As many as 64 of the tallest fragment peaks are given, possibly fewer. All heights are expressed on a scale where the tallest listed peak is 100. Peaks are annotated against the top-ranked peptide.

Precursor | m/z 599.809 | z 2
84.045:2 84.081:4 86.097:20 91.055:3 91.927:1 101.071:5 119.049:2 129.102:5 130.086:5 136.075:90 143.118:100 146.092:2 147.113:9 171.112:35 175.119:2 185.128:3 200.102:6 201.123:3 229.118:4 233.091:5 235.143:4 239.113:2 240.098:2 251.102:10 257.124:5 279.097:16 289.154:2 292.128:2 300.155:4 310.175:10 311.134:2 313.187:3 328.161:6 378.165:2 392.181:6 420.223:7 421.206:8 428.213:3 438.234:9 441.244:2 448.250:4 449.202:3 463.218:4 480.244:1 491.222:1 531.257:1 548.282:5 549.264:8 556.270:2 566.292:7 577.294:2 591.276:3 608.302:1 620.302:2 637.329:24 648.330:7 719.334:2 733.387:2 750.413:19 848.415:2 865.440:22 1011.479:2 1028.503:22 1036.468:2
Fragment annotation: 147.113: y(1), 310.175: y(2), 438.234: y(3), 566.292: y(4), 637.329: y(5), 750.413: y(6), 865.440: y(7), 1028.503: y(8), 171.112: b(2), 449.202: b(4), 129.102: y(1)-H2O, 130.086: y(1)-NH3, 420.223: y(3)-H2O, 421.206: y(3)-NH3, 548.282: y(4)-H2O, 549.264: y(4)-NH3, 620.302: y(5)-NH3, 733.387: y(6)-NH3, 848.415: y(7)-NH3, 1011.479: y(8)-NH3, 143.118: a(2), 185.128: LA internal, 200.102: AQ internal, 201.123: DL-CO internal, 229.118: DL internal, 251.102: YD-CO internal, 257.124: QQ internal, 279.097: YD internal, 292.128: QY internal, 300.155: DLA internal, 313.187: LAQ internal, 328.161: AQQ internal, 378.165: VYD internal, 392.181: YDL internal, 428.213: DLAQ internal, 441.244: LAQQ internal, 463.218: YDLA internal, 491.222: AQQY internal, 84.045: Imm-Q-NH3, 84.081: Imm-K-NH3, 86.097: Imm-L/I, 101.071: Imm-Q, 136.075: Imm-Y
Candidate: AVYDLAQQYK
Match confidence: very high, 99%
Other contenders: none close
Chemical formula: C55H83N13O17 | Theoretical neutral mass: 1197.6030 Da | Share of listed intensity explained: 90% | Bond coverage: 8 of 9 | Protein's organism: Coprothermobacter proteolyticus | Measured neutral mass: 1197.603 Da | Residues whose order the peaks leave open: A1-V2

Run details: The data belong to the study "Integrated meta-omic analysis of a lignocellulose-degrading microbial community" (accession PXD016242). Sample details: organism: SEM1b microbial consortium (Ruminiclostridium thermocellum, Coprothermobacter proteolyticus, Methanothermobacter thermautotrophicus and others); material: cells from culture; medium: spruce cellulose medium; time: 13 h. Digestion: trypsin. These are HCD spectra acquired on Q Exactive.